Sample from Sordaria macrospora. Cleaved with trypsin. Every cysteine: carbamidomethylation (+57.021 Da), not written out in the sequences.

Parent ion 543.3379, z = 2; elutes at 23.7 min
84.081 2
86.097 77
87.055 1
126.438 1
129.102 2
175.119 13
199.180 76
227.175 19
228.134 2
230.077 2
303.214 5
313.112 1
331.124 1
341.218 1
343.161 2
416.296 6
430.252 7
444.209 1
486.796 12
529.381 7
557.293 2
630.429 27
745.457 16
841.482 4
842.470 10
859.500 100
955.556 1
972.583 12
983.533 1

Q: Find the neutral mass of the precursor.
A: A neutral mass of 1084.661 Da follows from (m/z − 1.00728) × 2.

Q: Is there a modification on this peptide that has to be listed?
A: Modifications to report: none.

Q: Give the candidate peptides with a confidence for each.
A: IINDTLIKR (confidence 99%)

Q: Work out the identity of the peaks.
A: y1 +R (175.119); y2 +K (303.214); y3 +I (416.296); y4 +L (529.381); y5 +T (630.429); y6 +D (745.457); y7 +N (859.500); y7(2+) (430.252); y8 +I (972.583); y8(2+) (486.796); b2 +II (227.175); b3 +N (341.218); b5 +DT (557.293); y7-H2O (841.482); y7-NH3 (842.470); y8-NH3 (955.556); a2 (199.180); int. IN (228.134); int. ND (230.077); int. NDT-H2O (313.112); int. NDT (331.124); int. IND (343.161); int. INDT (444.209); imm. K-NH3 (84.081); imm. L/I (86.097); imm. N (87.055)

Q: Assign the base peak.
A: It is y7 at m/z 859.500: the last 7 residues (NDTLIKR), charge 1+.

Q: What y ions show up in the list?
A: y1, y2, y3, y4, y5, y6, y7 and y8.